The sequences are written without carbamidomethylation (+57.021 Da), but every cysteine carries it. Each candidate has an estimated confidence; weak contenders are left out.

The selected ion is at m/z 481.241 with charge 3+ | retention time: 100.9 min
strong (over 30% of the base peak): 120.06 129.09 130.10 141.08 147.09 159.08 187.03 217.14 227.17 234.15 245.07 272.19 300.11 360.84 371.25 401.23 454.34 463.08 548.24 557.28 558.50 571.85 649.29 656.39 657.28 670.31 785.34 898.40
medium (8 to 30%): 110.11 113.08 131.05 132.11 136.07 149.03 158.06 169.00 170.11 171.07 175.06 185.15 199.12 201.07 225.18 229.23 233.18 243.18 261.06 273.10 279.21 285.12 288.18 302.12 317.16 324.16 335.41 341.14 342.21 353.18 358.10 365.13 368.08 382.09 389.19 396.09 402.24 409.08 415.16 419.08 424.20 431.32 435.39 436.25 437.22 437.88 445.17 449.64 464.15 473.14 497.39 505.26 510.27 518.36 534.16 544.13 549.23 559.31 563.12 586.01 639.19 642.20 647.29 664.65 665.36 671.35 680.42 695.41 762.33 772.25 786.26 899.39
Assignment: IWDELDLWHSK - 99%
Monoisotopic mass: 1440.7038 Da; Matched intensity: 31%; Cleavages seen: 9 of 10; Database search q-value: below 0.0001; Protein: Nesprin-2 (Syne2, Q6ZWQ0); Species: Mus musculus; Precursor neutral mass: 1440.701 Da
Marked peaks: {"imm(H)": 110.11, "y_1-H2O": 129.09, "y_1": 147.09, "imm(W)": 159.08, "y_2": 234.15, "a_2": 272.19, "b_2": 300.11, "y_3-H2O": 353.18, "y_3": 371.25, "b_3": 415.16, "y_7++": 449.64, "b_4": 544.13, "y_4": 557.28, "y_9++": 571.85, "y_5": 670.31, "y_5 M+1": 671.35, "b_6": 772.25, "y_6": 785.34, "y_6 M+1": 786.26, "y_7": 898.40, "y_7 M+1": 899.39}

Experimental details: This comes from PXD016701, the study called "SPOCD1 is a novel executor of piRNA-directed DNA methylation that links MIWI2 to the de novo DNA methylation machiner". This one is from Mus musculus. The peptides result from digestion with trypsin. Setup: Orbitrap Fusion Lumos, HCD. Expect fragment mass errors of up to 0.5 m/z.